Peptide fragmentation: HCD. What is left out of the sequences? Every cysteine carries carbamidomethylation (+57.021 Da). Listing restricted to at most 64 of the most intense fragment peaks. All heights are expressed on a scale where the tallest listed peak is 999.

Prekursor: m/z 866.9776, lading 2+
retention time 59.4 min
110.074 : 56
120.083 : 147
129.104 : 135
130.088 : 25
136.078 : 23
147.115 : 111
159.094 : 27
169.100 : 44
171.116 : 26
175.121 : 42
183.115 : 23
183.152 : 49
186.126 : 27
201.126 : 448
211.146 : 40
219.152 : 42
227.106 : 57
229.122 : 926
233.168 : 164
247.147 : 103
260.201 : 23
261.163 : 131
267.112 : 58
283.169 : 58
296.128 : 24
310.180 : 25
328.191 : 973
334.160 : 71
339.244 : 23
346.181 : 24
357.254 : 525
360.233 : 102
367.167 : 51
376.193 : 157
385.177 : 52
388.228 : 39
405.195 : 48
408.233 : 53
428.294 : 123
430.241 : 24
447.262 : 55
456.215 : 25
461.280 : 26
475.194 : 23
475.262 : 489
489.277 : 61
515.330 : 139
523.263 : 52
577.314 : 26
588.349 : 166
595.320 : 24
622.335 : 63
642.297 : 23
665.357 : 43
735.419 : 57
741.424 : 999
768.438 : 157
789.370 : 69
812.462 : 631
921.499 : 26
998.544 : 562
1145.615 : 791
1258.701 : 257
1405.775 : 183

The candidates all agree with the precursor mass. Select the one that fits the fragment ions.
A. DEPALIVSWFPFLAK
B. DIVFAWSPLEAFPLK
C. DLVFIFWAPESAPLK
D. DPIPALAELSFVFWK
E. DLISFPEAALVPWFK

Option C. The b and y ion matches total 1 for A, 8 for B, 16 for C, 1 for D and 3 for E.

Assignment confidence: secure, 99%
Assigned peaks:
- immonium F, 120.083
- y1-18, 129.104
- y1-17, 130.088
- y1, 147.115
- immonium W, 159.094
- internal-AP, 169.100
- internal-PL-28, 183.152
- a2, 201.126
- internal-PL, 211.146
- internal-VF-28, 219.152
- internal-PE, 227.106
- b2, 229.122
- internal-FI-28, 233.168
- internal-VF, 247.147
- y2, 260.201
- internal-FI, 261.163
- b3-18, 310.180
- b3, 328.191
- internal-FW, 334.160
- y3-18, 339.244
- y3, 357.254
- internal-LVF, 360.233
- internal-APES, 385.177
- internal-FWA, 405.195
- internal-FIF, 408.233
- y4, 428.294
- b4, 475.262
- y5, 515.330
- b5, 588.349
- internal-PESAPL, 595.320
- b6, 735.419
- y7, 741.424
- y8, 812.462
- b7, 921.499
- y9, 998.544
- y10, 1145.615
- y11, 1258.701
- y12, 1405.775